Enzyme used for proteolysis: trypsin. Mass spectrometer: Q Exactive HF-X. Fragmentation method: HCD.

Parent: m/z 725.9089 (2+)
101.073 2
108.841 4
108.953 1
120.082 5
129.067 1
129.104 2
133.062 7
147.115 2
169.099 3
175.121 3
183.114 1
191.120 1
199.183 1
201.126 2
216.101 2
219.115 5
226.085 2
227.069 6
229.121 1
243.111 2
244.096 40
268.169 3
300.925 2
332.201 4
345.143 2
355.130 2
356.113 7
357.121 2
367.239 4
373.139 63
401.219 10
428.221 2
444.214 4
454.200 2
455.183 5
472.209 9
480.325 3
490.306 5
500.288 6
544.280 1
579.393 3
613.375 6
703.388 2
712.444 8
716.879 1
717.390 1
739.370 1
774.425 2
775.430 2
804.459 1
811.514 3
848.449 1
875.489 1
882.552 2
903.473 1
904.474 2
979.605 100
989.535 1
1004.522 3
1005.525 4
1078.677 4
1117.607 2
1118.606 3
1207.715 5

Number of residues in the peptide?
It contains 13 residues.

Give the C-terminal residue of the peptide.
R (arginine).

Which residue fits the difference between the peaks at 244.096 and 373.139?
Gap: 129.043 | Match: glutamate (E) | Residue mass: 129.043

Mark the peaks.
101.073 Imm-Q, 169.099 internal PA, 175.121 y1, 201.126 internal EV-CO, 216.101 a2, 226.085 b2-H2O, 227.069 b2-NH3, 229.121 internal EV, 244.096 b2, 268.169 internal VPA, 345.143 a3, 355.130 b3-H2O, 356.113 b3-NH3, 367.239 internal VPAV, 373.139 b3, 401.219 y3, 444.214 a4, 454.200 b4-H2O, 455.183 b4-NH3, 472.209 b4, 480.325 internal PAVVI, 490.306 y9 2+, 500.288 y4, 579.393 internal PAVVIV, 613.375 y5, 712.444 y6, 717.390 parent-NH3 2+, 739.370 b7, 811.514 y7, 882.552 y8, 979.605 y9, 1078.677 y10, 1207.715 y11

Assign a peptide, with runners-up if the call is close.
DQEVPAVVIVPER
Confidence in the match: high

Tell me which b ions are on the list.
b2, b3, b4 and b7.

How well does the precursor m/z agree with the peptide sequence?
Using the theoretical m/z of 725.8986, one obtains an error of +14.1 ppm.

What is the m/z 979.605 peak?
At m/z 979.605 the ion is y9, which denotes the last 9 residues (PAVVIVPER), charge 1+.